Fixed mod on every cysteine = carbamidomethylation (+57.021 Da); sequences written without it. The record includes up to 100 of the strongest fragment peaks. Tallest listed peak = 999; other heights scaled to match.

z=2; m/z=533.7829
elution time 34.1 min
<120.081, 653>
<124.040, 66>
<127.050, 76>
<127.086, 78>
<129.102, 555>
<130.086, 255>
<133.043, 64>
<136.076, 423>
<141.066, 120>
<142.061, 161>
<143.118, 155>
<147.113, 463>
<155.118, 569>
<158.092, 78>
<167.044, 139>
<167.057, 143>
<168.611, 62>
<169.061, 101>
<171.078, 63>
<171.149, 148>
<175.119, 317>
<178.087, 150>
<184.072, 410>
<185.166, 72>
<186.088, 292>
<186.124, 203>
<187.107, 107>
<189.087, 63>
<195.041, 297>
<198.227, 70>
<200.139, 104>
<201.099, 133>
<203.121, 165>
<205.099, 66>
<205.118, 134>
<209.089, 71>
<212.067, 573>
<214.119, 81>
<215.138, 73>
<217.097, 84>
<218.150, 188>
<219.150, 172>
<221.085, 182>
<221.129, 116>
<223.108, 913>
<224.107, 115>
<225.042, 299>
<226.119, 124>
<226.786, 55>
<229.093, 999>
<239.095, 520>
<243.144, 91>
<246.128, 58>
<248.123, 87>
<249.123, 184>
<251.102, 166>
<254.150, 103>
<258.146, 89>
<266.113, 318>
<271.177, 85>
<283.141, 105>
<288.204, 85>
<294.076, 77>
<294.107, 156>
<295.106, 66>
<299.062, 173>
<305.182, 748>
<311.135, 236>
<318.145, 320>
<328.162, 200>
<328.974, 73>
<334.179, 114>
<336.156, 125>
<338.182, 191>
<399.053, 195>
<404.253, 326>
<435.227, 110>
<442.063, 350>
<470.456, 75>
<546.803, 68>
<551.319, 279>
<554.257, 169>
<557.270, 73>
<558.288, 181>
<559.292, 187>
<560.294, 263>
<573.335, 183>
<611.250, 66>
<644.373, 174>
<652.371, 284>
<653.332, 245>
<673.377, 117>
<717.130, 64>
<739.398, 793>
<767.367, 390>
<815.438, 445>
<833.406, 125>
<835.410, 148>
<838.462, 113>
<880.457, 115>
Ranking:
  NNVSTFVSAK	good, 90%
Elemental formula: C46H75N13O16
Error: +5.4 ppm
Share of listed intensity explained: 37%
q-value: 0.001
Neutral mass: 1065.551 Da
Stretches of unproven order: none
Fragment ions:
147.113 y1 +K
218.150 y2 +A
305.182 y3 +S
404.253 y4 +V
551.319 y5 +F
652.371 y6 +T
739.398 y7 +S
838.462 y8 +V
229.093 b2 +NN
328.162 b3 +V
129.102 y1-H2O
130.086 y1-NH3
200.139 y2-H2O
212.067 b2-NH3
311.135 b3-NH3
201.099 a2
258.146 internal VSA
318.145 internal STF-H2O
334.179 internal FVS
336.156 internal STF
435.227 internal VSTF
120.081 F immonium

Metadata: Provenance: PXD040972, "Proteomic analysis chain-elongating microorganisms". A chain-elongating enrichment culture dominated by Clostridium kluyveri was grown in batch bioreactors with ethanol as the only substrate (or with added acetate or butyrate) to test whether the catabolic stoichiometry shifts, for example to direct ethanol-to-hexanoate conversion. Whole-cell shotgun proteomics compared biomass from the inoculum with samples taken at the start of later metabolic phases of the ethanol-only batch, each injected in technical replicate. Conditions of this sample: organism: Clostridium kluyveri-dominated enrichment culture; material: cell pellet; medium: mineral medium. The digestion used trypsin. Instrument and fragmentation method: Q Exactive, HCD.